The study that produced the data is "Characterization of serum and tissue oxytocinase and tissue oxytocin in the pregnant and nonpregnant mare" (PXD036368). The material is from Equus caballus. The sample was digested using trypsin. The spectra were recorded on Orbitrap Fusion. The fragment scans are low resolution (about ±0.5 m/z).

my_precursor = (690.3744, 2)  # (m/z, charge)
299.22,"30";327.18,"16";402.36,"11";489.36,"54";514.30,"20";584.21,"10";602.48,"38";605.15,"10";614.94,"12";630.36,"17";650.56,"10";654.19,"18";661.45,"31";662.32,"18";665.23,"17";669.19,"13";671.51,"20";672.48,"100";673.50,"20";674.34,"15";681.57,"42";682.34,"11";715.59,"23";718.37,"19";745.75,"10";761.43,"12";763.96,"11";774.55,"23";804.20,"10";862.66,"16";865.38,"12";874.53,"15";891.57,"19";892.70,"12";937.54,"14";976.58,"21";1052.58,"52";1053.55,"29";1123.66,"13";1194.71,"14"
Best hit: GQAFNFLLSLNR
Conf.: 99%
Formula: C63H98N18O17
Precursor mass error: -1.1 ppm
Matched intensity: 36%
Bond coverage: 8 of 11
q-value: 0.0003
From protein: protein-glutamine gamma-glutamyltransferase (TGM3, F6YMM5)
Location: 35-46
Observed mass: 1378.734 Da
Order not shown by the fragments: G1-Q2, L10-R12
Peak assignments: 402.36 [y3], 489.36 [y4], 602.48 [y5], 715.59 [y6], 862.66 [y7], 976.58 [y8], 1123.66 [y9], 1194.71 [y10], 665.23 [b6], 891.57 [b8], 761.43 [b7-NH3], 874.53 [b8-NH3], 681.57 [prec-H2O++], 892.70 [b8 13C]